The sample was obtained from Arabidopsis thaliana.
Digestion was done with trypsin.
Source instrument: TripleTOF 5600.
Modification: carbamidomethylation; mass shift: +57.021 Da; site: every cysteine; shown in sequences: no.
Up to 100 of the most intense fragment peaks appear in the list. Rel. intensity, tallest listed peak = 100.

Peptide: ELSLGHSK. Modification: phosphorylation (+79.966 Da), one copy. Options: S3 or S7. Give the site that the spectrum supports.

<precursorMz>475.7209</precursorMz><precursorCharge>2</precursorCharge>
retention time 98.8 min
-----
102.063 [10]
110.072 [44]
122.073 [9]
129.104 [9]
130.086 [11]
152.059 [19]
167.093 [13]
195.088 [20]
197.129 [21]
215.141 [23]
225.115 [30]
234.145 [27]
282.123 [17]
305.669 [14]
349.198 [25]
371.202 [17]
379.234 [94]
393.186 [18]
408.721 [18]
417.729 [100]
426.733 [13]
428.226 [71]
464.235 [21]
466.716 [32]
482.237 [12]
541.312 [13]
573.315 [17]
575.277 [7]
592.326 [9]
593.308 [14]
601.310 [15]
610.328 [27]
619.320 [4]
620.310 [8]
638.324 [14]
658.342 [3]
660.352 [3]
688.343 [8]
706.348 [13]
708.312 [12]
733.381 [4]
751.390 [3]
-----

The peptide is ELS[+79.9663]LGHSK; the site is S3. Judged by y2+ at 234.145, y3+ at 371.202 and y4+ at 428.226, the fit is to S3 and not to S7.

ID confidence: 99%
Peak assignments: 110.07 imm H, 129.10 y1-H2O+, 130.09 y1-NH3+, 215.14 a2+, 234.15 y2+, 305.67 y6-H3PO4++, 371.20 y3+, 426.73 p-H3PO4++, 428.23 y4+, 466.72 p-H2O++, 541.31 y5+, 610.33 y6-H3PO4+, 619.32 b6-H3PO4+, 706.35 b7-H3PO4+, 708.31 y6+